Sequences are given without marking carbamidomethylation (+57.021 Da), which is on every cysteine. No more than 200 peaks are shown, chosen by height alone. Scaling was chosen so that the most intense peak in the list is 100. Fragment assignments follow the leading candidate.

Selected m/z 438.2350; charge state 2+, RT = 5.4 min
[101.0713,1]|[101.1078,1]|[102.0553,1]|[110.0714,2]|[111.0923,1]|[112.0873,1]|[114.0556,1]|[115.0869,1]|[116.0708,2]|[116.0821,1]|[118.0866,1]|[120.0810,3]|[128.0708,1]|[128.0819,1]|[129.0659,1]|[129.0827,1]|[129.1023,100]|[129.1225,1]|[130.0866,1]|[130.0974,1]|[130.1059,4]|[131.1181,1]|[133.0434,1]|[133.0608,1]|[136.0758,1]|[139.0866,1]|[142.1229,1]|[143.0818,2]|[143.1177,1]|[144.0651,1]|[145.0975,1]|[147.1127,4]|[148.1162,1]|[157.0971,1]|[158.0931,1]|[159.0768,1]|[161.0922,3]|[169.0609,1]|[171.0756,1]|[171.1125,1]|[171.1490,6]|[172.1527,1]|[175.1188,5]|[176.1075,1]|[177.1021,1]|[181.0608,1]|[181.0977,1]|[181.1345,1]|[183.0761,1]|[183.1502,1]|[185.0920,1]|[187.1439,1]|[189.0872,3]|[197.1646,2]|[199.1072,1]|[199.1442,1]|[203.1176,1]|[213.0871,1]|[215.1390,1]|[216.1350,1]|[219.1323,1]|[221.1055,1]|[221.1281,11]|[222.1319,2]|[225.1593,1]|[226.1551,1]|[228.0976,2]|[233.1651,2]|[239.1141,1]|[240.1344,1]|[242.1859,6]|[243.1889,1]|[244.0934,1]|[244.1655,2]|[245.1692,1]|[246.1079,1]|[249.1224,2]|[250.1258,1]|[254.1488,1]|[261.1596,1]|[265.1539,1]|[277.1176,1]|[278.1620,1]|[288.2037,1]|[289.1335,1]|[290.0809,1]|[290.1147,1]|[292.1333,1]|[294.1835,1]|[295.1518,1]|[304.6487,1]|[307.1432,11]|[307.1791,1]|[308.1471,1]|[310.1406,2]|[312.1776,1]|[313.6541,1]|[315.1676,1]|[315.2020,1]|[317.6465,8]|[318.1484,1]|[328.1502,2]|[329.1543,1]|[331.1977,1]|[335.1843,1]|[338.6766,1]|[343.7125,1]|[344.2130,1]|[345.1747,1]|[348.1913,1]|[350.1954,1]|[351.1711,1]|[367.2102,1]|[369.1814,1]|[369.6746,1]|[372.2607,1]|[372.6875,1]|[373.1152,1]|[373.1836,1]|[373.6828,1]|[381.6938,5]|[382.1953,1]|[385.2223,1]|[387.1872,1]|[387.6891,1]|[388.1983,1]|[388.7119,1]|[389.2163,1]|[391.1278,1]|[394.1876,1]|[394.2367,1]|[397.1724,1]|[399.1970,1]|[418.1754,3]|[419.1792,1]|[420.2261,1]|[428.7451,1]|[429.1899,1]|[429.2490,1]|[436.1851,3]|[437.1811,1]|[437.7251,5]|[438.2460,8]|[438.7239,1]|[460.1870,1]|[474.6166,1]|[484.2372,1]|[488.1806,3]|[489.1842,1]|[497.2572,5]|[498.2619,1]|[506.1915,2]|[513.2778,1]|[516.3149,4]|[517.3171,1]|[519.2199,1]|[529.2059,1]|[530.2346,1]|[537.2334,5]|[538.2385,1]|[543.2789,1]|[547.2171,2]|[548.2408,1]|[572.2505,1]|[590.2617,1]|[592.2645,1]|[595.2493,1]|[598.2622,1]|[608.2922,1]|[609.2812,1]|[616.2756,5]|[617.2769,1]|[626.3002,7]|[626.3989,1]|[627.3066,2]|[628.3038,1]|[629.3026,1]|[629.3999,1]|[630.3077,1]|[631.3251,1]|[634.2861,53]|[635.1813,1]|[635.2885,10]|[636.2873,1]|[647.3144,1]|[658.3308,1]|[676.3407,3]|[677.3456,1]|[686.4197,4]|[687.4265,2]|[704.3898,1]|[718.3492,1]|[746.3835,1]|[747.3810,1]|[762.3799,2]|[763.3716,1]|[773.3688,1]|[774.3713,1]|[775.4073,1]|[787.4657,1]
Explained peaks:
147.11,y1 +K
307.14,y2 +C
436.19,y3 +E
537.23,y4 +T
634.29,y5 +P
317.65,y5 2+
762.38,y6 +K
381.69,y6 2+
242.19,b2 +IK
129.10,y1-H2O
130.09,y1-NH3
289.13,y2-H2O
290.11,y2-NH3
418.18,y3-H2O
519.22,y4-H2O
616.28,y5-H2O
372.69,y6-H2O 2+
373.18,y6-NH3 2+
225.16,b2-NH3
310.14,internal PTE-H2O
328.15,internal PTE
373.12,internal TEC-H2O
391.13,internal TEC
488.18,internal PTEC
101.11,immonium K
102.06,immonium E
133.04,immonium C(cam)
148.12,y1 13C
243.19,b2 13C
308.15,y2 13C
318.15,y5 2+ 13C
329.15,internal PTE 13C
373.68,y6-NH3 2+ 13C
382.20,y6 2+ 13C
419.18,y3-H2O 13C
489.18,internal PTEC 13C
538.24,y4 13C
617.28,y5-H2O 13C
635.29,y5 13C
636.29,y5 13C2
Suggested sequence: IKPTECK
Confidence: near certain
Molecular formula: C37H66N10O12S
Precursor mass error: -3.2 ppm
Share of listed intensity explained: 59%
Cleavages seen: 6 of 6
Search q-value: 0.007
Observed mass: 874.455 Da
Order not fixed by the main ion series: none
Looks chimeric with: STGLGSKPK (2+), giving b2 189.09, y2 244.17, b3 246.11, y3 372.26, y5 516.31, y6 629.40, y7 686.42, y8 787.47

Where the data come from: Source organism: Marchantia polymorpha. Recorded for this sample: run type: fraction series; material: thallus with rhizoids; pooled conditions: Tak-1, Tak-2, Mpfer-1, Mpmri-1; extract: strong cation exchange fractionation; fraction: SCX fraction 8. Protein digestion was performed with trypsin. The instrument in this experiment was Q Exactive Plus; ions were fragmented by HCD.